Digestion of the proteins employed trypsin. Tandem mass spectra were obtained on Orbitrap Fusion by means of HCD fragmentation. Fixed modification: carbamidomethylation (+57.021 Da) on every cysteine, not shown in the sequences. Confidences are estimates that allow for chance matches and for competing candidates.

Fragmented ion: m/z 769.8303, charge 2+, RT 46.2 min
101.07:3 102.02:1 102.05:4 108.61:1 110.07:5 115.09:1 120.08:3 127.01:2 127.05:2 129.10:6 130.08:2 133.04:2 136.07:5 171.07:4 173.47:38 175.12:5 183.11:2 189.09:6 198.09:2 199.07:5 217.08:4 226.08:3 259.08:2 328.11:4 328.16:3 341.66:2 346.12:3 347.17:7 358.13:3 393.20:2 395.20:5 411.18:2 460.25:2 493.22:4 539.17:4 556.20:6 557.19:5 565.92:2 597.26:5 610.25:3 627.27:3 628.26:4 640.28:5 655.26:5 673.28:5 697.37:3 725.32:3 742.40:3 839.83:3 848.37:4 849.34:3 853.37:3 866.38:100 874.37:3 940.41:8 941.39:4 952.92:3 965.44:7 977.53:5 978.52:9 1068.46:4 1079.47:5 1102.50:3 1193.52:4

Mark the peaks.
{"a(1)": 102.05, "imm. F": 120.08, "imm. C(cam)": 133.04, "y(1)": 175.12, "a(2)": 189.09, "b(2)-H2O": 199.07, "b(2)": 217.08, "b(3)-H2O": 328.11, "internal NNV": 328.16, "b(3)": 346.12, "internal ENN": 358.13, "y(4)": 493.22, "b(5)-H2O": 556.20, "b(5)-NH3": 557.19, "y(10)(2+)": 597.26, "y(5)": 640.28, "b(6)-H2O": 655.26, "b(6)": 673.28, "y(7)-H2O": 848.37, "y(7)-NH3": 849.34, "y(7)": 866.38, "y(8)": 965.44, "y(9)": 1079.47, "y(10)": 1193.52}

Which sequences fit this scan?
ESENNVPEFGCTR
Estimated confidence: confident, 99%

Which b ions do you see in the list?
b2, b3 and b6.